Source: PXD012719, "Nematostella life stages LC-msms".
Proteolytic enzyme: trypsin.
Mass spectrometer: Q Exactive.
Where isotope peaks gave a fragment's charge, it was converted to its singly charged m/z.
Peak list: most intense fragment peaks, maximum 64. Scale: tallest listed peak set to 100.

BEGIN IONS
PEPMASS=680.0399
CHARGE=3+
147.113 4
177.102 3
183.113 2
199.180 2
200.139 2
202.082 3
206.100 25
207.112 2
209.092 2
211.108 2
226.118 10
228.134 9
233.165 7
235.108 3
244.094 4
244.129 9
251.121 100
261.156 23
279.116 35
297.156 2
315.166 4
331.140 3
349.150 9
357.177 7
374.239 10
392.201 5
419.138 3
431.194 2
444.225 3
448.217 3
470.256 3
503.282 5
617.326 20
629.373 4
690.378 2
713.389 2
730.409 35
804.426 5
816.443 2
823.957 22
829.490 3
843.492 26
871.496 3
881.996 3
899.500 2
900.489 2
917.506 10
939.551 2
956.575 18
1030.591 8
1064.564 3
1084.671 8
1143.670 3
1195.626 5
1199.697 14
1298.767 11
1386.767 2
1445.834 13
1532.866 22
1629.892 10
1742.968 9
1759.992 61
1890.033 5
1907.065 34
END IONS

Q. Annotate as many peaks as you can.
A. y1 = 147.113; internal-LN-CO = 200.139; internal-NS = 202.082; internal-SF-CO = 207.112; internal-LN = 228.134; internal-SF = 235.108; internal-NE = 244.094; y2-NH3 = 244.129; a2 = 251.121; y2 = 261.156; b2 = 279.116; internal-LNS-H2O = 297.156; internal-LNS = 315.166; internal-NSF-H2O = 331.140; internal-NSF = 349.150; internal-INE = 357.177; y3 = 374.239; b3 = 392.201; internal-NSFV = 448.217; y4 = 503.282; y5 = 617.326; y6-NH3 = 713.389; y6 = 730.409; y14++ = 823.957; y7 = 843.492; y15-H2O++ = 871.496; y8-NH3 = 939.551; y8 = 956.575; y9 = 1084.671; b10 = 1195.626; y10 = 1199.697; y11 = 1298.767; y12 = 1445.834; y13 = 1532.866; y14-NH3 = 1629.892; y15-NH3 = 1742.968; y15 = 1759.992; y16-NH3 = 1890.033; y16 = 1907.065

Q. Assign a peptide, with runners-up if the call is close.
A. {"MFLNSFVDKLIINELNK": "high"}

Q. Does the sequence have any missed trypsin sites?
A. Cleavage was missed after K9, for a total of 1.

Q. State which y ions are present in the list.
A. y1, y2, y3, y4, y5, y6, y7, y8, y9, y10, y11, y12, y13, y14, y15 and y16.